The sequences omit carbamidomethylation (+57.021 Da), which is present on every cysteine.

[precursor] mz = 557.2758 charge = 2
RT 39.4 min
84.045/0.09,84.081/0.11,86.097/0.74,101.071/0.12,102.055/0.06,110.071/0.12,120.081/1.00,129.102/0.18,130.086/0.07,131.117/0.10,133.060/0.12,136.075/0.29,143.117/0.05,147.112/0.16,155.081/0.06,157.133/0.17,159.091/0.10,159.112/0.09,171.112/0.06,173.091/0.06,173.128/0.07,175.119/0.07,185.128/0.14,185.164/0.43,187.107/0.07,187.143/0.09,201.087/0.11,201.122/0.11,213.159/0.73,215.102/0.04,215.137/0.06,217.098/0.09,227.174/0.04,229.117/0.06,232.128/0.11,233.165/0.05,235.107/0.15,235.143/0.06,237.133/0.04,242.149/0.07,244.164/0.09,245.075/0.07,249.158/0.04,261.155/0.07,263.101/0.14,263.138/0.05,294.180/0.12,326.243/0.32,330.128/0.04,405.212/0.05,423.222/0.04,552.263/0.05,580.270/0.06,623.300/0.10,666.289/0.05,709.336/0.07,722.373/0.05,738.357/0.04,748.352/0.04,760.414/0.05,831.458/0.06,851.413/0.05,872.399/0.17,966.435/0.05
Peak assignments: none made
Best hit: unidentified
Neutral mass: 1112.537 Da

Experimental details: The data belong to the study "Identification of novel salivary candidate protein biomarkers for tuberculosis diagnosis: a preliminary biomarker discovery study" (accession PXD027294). Taxon: Homo sapiens. Recorded for this sample: material: saliva. The digesting enzyme was trypsin. Instrument: Q Exactive (fragmentation by HCD).